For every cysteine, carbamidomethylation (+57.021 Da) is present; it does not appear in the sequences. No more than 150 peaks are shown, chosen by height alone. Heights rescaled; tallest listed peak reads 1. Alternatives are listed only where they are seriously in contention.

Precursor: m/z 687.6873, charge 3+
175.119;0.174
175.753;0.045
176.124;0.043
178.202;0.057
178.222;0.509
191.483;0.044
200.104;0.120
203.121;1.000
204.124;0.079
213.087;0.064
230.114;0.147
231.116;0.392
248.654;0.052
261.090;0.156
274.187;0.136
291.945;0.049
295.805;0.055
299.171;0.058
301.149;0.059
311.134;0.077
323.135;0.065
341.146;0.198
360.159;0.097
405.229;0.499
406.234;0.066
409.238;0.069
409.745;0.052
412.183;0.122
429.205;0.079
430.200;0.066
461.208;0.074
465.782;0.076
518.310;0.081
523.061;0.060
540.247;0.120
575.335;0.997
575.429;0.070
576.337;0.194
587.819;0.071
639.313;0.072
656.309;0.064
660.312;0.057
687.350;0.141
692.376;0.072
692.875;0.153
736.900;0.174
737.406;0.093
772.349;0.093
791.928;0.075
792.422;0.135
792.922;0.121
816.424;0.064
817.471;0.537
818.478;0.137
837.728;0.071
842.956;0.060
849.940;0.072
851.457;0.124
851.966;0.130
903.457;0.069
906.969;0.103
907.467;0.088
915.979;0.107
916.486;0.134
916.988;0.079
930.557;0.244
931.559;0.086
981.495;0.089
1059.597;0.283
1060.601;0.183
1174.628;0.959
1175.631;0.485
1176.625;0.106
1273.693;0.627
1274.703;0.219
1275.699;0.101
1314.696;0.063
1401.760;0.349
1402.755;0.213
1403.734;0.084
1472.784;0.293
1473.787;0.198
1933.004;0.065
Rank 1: VMETQAQVDELK(gg)GIMVR (confident)
Mods: a diglycine remnant of ubiquitin on K12
Molecular formula: C86H149N25O29S2
Monoisotopic mass: 2060.0394 Da
Precursor mass error: +0.3 ppm
Explained intensity: 80%
Bond coverage: 16 of 16
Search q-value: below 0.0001
Source protein: Vesicle-associated membrane protein 7 (VAMP7, P51809)
Taxon: Homo sapiens
Order not fixed by the main ion series: none
Annotation: 175.119 y1 | 176.124 y1 M+1 | 200.104 internal QA | 203.121 y3^2 | 230.114 internal TQ | 231.116 b2 | 261.090 internal ME | 274.187 y2 | 299.171 internal AQV | 301.149 internal TQA | 360.159 b3 | 405.229 y3 | 406.234 y3 M+1 | 409.238 y6^2 | 461.208 b4 | 465.782 y7^2 | 518.310 y4 | 575.335 y5 | 576.337 y5 M+1 | 587.819 y9^2 | 660.312 b6 | 692.376 y11-18^2 | 692.875 y11-17^2 | 736.900 y12^2 | 737.406 y12^2 M+1 | 791.928 y13-18^2 | 792.422 y13-17^2 | 792.922 y13-17^2 M+1 | 817.471 y6 | 818.478 y6 M+1 | 851.457 y14^2 | 851.966 y14^2 M+1 | 906.969 y15-18^2 | 907.467 y15-18^2 M+1 | 915.979 y15^2 | 916.486 y15^2 M+1 | 916.988 y15^2 M+2 | 930.557 y7 | 931.559 y7 M+1 | 981.495 y16^2 | 1059.597 y8 | 1060.601 y8 M+1 | 1174.628 y9 | 1175.631 y9 M+1 | 1176.625 y9 M+2 | 1273.693 y10 | 1274.703 y10 M+1 | 1275.699 y10 M+2 | 1401.760 y11 | 1402.755 y11 M+1 | 1472.784 y12 | 1473.787 y12 M+1

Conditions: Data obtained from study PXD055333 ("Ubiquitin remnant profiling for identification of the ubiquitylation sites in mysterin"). Organism: Homo sapiens. Conditions of this sample: strain: HEK293T; material: cells; genotype: mysterin RING finger and RZ finger mutant (H4014N/H4509A) overexpression; extract: K-ε-GG ubiquitin remnant peptide enrichment. Cleaved with trypsin. The instrument was Orbitrap Fusion Lumos, and the fragmentation method was HCD.